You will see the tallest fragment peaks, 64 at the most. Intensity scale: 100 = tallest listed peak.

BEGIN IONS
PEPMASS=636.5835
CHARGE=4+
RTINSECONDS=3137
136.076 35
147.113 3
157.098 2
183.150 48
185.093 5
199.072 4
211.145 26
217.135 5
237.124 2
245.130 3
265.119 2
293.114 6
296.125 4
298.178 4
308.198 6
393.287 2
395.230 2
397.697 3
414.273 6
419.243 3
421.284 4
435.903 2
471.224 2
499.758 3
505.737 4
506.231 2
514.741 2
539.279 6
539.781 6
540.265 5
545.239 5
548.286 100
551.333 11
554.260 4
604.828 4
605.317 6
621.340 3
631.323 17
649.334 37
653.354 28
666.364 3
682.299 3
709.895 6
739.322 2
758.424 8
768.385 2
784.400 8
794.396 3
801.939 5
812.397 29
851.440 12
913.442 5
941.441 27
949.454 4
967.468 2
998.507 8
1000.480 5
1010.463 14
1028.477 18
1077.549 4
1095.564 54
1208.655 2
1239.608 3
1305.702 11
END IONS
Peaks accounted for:
mz,ion
147.11,y1
414.27,y4
551.33,y5
666.36,y6
851.44,y8
998.51,y9
499.76,y9²⁺
1095.56,y10
1208.66,y11
604.83,y11²⁺
1305.70,y12
653.35,y12²⁺
435.90,y12³⁺
709.90,y13²⁺
758.42,y14²⁺
801.94,y15²⁺
419.24,b3
548.29,b4
649.33,b5
812.40,b6
941.44,b7
471.22,b7²⁺
1028.48,b8
514.74,b8²⁺
1077.55,y10-H2O
539.28,y10-H2O²⁺
631.32,b5-H2O
397.70,b6-H2O²⁺
1010.46,b8-H2O
505.74,b8-H2O²⁺
506.23,b8-NH3²⁺
554.26,b9-H2O²⁺
621.34,a5
784.40,a6
913.44,a7
1000.48,a8
157.10,internal-SP-CO
183.15,internal-PL-CO
185.09,internal-SP
211.15,internal-PL
217.14,internal-PF-CO
237.12,internal-TY-CO
245.13,internal-PF
265.12,internal-TY
293.11,internal-YE
298.18,internal-SPL
308.20,internal-PLP
395.23,internal-SPLP
421.28,internal-PLPI
545.24,internal-PFGQD
682.30,internal-PFGQDH
136.08,imm(Y)
539.78,y10-H2O²⁺ iso1
Putative peptide: RVYETYESPLPIPFGQDHGPLK
Confidence in the match: 0.99
Modified residues: none; Elemental formula: C118H175N29O34; Share of listed intensity explained: 94%; Protein match: tRNA-splicing endonuclease subunit Sen2 (TSEN2, Q8NCE0); Stretches of unproven order: R1-Y3, G15-Q16, G19-L21

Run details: The sample was taken from Homo sapiens. The proteins had been digested by trypsin. Ion dissociation was performed by HCD.